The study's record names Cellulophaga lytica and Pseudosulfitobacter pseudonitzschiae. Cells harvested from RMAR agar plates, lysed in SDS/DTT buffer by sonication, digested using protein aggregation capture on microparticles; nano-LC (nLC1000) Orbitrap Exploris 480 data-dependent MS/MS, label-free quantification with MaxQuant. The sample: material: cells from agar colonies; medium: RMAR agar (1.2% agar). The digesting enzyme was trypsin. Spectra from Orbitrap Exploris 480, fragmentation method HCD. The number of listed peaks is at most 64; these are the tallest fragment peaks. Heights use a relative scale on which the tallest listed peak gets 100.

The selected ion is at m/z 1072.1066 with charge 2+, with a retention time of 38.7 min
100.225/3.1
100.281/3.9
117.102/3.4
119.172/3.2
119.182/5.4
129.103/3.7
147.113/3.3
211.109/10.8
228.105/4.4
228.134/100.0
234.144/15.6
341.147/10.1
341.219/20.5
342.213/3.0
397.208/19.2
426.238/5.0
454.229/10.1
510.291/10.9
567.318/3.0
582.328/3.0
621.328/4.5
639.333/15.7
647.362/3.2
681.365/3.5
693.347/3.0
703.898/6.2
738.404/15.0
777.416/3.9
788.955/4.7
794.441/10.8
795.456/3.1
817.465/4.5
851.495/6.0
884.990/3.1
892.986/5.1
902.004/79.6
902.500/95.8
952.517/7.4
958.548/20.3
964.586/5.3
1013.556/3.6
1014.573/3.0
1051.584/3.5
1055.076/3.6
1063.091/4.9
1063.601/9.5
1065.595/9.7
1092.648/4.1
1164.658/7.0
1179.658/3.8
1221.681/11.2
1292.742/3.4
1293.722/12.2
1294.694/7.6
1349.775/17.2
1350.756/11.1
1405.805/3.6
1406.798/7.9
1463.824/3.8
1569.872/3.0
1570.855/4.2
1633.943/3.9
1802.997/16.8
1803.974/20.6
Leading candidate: VQIPENIKEQLIVELYSK
Confidence: 0.99
Mods: none | Monoisotopic mass: 2142.1936 Da | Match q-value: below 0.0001 | From protein: Small ribosomal subunit protein uS4 (rpsD, F0RF17) | Species: Cellulophaga lytica
Fragment ions: {"129.103": "y1-H2O", "147.113": "y1", "211.109": "b2-NH3", "228.134": "b2", "234.144": "y2", "341.147": "int. PEN", "341.219": "b3", "397.208": "y3", "454.229": "int. IPEN", "510.291": "y4", "567.318": "b5", "582.328": "int. PENIK", "621.328": "y5-H2O", "639.333": "y5", "681.365": "b6", "738.404": "y6", "777.416": "b7-NH3", "788.955": "y13 2+", "794.441": "b7", "817.465": "b14 2+", "851.495": "y7", "892.986": "y15-H2O 2+", "902.004": "y15 2+", "902.500": "y15 2+ iso1", "958.548": "y16 2+", "964.586": "y8", "1013.556": "y17-H2O 2+", "1051.584": "b9", "1063.091": "p-H2O 2+", "1063.601": "p-NH3 2+", "1092.648": "y9", "1179.658": "b10", "1221.681": "y10", "1292.742": "b11", "1349.775": "y11", "1405.805": "b12", "1633.943": "b14", "1802.997": "y15"}